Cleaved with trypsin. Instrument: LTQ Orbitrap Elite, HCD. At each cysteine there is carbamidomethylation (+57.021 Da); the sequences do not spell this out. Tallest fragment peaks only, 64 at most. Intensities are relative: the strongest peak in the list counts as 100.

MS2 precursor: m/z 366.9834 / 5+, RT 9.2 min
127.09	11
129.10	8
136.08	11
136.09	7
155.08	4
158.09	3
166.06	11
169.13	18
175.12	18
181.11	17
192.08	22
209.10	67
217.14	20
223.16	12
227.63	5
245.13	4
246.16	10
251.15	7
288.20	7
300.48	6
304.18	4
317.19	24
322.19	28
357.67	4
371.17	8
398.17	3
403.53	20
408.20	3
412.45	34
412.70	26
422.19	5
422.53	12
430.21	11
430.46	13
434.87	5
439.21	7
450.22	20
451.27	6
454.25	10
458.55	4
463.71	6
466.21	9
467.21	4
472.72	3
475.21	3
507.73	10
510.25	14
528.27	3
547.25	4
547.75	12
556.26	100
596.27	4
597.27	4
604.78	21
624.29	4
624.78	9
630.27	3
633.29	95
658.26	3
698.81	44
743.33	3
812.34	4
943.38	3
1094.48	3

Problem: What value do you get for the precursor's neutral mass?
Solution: In daltons, 1829.881, from (m/z − 1.00728) × 5.

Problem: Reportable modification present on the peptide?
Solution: No modification to report.

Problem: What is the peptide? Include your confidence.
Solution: IAHIMGPPDRCEHAAR, probability 99%

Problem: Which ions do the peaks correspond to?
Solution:
127.09: internal GP-CO
155.08: internal GP
158.09: y1-NH3
175.12: y1
181.11: internal AH-CO
209.10: internal AH
217.14: internal IM-CO
223.16: internal HI-CO
227.63: y4 2+
245.13: internal IM
246.16: y2
251.15: internal HI
300.48: y7 3+
304.18: b3-H2O
317.19: y3
322.19: b3
371.17: y9 3+
403.53: y10 3+
422.53: y11 3+
439.21: internal HIMG
450.22: y7 2+
454.25: y4
466.21: y12 3+
507.73: y8 2+
547.25: y9-H2O 2+
547.75: y9-NH3 2+
556.26: y9 2+
596.27: y10-NH3 2+
604.78: y10 2+
624.29: y11-H2O 2+
624.78: y11-NH3 2+
633.29: y11 2+
658.26: internal PDRCE
698.81: y12 2+
743.33: y6
1094.48: y9-NH3